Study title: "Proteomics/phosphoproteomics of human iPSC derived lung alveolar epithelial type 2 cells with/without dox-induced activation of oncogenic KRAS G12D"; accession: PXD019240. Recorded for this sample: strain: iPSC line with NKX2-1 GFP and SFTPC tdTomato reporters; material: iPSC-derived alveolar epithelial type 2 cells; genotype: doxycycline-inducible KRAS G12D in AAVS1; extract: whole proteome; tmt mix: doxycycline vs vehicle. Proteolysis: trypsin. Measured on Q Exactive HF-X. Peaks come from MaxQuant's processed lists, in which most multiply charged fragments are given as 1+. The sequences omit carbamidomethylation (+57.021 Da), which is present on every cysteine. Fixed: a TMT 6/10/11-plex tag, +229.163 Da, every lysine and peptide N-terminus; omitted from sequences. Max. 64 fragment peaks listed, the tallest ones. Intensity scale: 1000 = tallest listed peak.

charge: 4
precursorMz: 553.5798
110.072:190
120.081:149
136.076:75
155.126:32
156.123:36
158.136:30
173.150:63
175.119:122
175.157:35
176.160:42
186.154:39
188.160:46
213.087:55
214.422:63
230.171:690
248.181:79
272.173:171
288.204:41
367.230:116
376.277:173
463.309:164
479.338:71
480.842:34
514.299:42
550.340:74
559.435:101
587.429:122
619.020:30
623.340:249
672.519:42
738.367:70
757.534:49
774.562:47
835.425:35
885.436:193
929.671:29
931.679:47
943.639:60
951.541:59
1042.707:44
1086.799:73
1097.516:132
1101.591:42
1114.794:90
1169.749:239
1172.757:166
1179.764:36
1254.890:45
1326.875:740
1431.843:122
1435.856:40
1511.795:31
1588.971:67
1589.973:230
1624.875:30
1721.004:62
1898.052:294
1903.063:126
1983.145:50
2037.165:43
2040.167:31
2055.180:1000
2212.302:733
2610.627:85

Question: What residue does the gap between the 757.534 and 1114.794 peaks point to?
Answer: The difference is 357.260, which corresponds to lysine (K) with a TMT 6/10/11-plex tag, residue mass 357.258.

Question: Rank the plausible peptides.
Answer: KLGKPDFDCSK - high, 99%

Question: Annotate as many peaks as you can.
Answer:
1326.875: b6
230.171: cleaved tag
623.340: y3
885.436: y5
376.277: y1
463.309: y2
120.081: imm. F
1097.516: y7
587.429: b1
559.435: a1
1114.794: b4
1086.799: a4
738.367: y4
1588.971: b8
757.534: b3
672.519: a2
1511.795: y9
1624.875: y10

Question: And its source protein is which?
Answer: FAD-linked sulfhydryl oxidase ALR (GFER, P55789), residues 180 to 190.